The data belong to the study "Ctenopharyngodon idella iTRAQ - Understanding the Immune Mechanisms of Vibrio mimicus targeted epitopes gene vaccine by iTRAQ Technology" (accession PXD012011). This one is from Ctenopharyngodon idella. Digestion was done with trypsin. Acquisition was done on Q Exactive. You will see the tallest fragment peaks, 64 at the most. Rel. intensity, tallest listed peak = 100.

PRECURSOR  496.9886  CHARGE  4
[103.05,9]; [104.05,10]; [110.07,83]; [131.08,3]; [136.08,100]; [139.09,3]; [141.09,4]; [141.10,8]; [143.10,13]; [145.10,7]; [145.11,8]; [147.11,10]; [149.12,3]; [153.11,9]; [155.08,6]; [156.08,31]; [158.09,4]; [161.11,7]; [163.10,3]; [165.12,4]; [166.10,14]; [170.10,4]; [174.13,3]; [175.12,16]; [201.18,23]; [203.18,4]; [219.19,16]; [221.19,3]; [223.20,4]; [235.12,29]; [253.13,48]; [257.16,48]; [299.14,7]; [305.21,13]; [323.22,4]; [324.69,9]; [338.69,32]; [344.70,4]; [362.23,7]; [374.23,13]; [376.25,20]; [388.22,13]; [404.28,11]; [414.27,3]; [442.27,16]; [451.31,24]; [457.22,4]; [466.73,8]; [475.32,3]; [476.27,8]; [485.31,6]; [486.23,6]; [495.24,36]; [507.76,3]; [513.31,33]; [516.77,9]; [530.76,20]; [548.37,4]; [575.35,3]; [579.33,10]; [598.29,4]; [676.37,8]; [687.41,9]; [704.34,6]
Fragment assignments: {"156.08": "y1+ +H", "253.13": "y2+ +P", "457.22": "y4+ +GF", "442.27": "b1+ +[iTRAQ8plex]-H", "579.33": "b2+ +H", "466.73": "b5++ +HTD", "495.24": "b6++ +G", "530.76": "b7++ +A", "235.12": "y2-H2O+", "299.14": "y6-H2O++", "486.23": "b6-H2O++", "414.27": "a1+", "110.07": "immonium H", "136.08": "immonium Y", "305.21": "whole tag"}
Assignment: [iTRAQ8plex]-HHHTDGAYFGTGFPH [confident]
Molecular formula: C84[13C]7H121N26[15N]O24
Monoisotopic mass: 1983.9283 Da
Mass error: -1.5 ppm
Share of listed intensity explained: 46%
Organism: Ctenopharyngodon idella
Neutral mass: 1983.925 Da
Termini: one end was not made by the enzyme
Order taken from the database: H3-D5, Y8-T11, G12-F13